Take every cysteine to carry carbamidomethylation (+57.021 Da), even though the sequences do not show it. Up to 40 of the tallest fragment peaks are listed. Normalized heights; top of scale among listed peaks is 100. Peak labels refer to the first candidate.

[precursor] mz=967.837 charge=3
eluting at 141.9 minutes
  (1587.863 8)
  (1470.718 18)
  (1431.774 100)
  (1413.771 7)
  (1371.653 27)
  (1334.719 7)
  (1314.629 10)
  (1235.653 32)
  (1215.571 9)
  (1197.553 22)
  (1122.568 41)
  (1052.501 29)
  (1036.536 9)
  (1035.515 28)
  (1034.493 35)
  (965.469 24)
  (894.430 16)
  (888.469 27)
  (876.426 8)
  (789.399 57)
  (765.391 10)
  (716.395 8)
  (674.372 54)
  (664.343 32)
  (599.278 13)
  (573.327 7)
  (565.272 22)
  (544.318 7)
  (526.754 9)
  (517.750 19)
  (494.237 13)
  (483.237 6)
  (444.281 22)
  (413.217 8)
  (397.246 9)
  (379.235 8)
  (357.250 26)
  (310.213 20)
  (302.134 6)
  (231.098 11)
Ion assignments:
357.250,y3
444.281,y4
573.327,y5
674.372,y6
789.399,y7
888.469,y8
1122.568,y10
1235.653,y11
1334.719,y12
1431.774,y13
716.395,y13++
1587.863,y15
494.237,b4
565.272,b5
664.343,b6
765.391,b7
894.430,b8
965.469,b9
483.237,b9++
1052.501,b10
526.754,b10++
1215.571,b11
1314.629,b12
1371.653,b13
1470.718,b14
1413.771,y13-H2O
876.426,b8-H2O
1034.493,b10-H2O
517.750,b10-H2O++
1197.553,b11-H2O
599.278,b11-H2O++
231.098,TE internal
302.134,TEA internal
310.213,PVI internal
397.246,PVIS internal
Top hit: IDHQAVTEASYVGVPVISFVN(deam)TESPLK 0.99
Modifications: deamidation on N21
Formula: C131H205N31O43
Calculated monoisotopic mass: 2900.4808 Da
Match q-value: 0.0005
Protein's organism: Caenorhabditis elegans
Order not shown by the fragments: I1-Q4, S18-F19, P25-K27

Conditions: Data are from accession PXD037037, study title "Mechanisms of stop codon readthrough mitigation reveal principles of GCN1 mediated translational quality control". Organisms in this study: Caenorhabditis elegans and Homo sapiens. The peptides result from digestion with trypsin. The mass spectrometer used was Q Exactive HF, with HCD as the fragmentation method.